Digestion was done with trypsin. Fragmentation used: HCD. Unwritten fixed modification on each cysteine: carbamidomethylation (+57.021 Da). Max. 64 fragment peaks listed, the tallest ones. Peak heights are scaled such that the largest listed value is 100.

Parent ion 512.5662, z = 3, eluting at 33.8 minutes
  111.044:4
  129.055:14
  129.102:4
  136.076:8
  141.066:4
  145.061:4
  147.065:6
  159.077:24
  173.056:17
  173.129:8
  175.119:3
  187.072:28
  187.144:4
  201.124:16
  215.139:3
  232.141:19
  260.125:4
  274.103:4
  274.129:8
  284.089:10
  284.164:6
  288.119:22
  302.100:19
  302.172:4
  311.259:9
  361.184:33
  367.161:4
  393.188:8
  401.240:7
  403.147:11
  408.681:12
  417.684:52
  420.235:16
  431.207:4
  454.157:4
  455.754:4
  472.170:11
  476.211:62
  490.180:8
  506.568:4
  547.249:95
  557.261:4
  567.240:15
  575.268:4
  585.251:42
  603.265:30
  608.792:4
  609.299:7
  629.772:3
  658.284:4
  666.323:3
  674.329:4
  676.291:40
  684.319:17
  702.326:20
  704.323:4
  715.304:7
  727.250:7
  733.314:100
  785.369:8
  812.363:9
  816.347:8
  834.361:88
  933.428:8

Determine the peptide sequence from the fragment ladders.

The 3+ precursor ion, m/z 512.5662, has neutral mass 1534.677 Da.

y fragments, read from the C-terminus, starting with one water and one proton (19.018):
y1 175.119: +156.101 = R
y2 232.141: +57.022 = G
y3 361.184: +129.043 = E
y4 476.211: +115.027 = D
y5 547.249: +71.038 = A
y6 676.291: +129.042 = E
y7 733.314: +57.023 = G
y8 834.361: +101.047 = T
y9 933.428: +99.067 = V
Step from the last y ion to MH+: 602.26 = a gap of unknown composition

In the b series, reading runs from the N-terminus and begins at a proton (1.007):
b2 173.056: +172.049 = a gap that could be D + G
b3 302.100: +129.044 = E
b4 403.147: +101.047 = T
b5 490.180: +87.033 = S
b6 603.265: +113.085 = L/I
b7 702.326: +99.061 = V

Reading, N- to C-terminus: <gap 172.049>ETSLVTGEADEGR (unresolved stretches are given as masses). Leu and Ile weigh the same, so both are written L.

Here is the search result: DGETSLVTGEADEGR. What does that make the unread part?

172.049 = DG (calculated 172.048)
Peptide mass: 1534.675 Da (calculated).

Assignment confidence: 0.99
Labelled peaks: y7 at 733.314, y5 at 547.249, y8 at 834.361, y4 at 476.211, y8 2+ at 417.684, b6-H2O at 585.251, y6 at 676.291, y3 at 361.184, b6 at 603.265, int GE at 187.072, int TG at 159.077, int GET at 288.119, b7 at 702.326, b3 at 302.100, y2 at 232.141, b2 at 173.056, b7-H2O at 684.319, int SL at 201.124, y8-H2O 2+ at 408.681, b5-H2O at 472.170, b4 at 403.147, b3-H2O at 284.089, y9 at 933.428, b5 at 490.180, y8-H2O at 816.347, y5 2+ at 274.129, b8-H2O at 785.369, int SL-CO at 173.129, y7-H2O at 715.304, int TSLV at 401.240, int TSL-H2O at 284.164, int TSL at 302.172, parent-H2O 3+ at 506.568, a2 at 145.061, y12-H2O 2+ at 608.792, a3 at 274.103, y7 2+ at 367.161, y6-H2O at 658.284, a6 at 575.268, int TG-H2O at 141.066, y1 at 175.119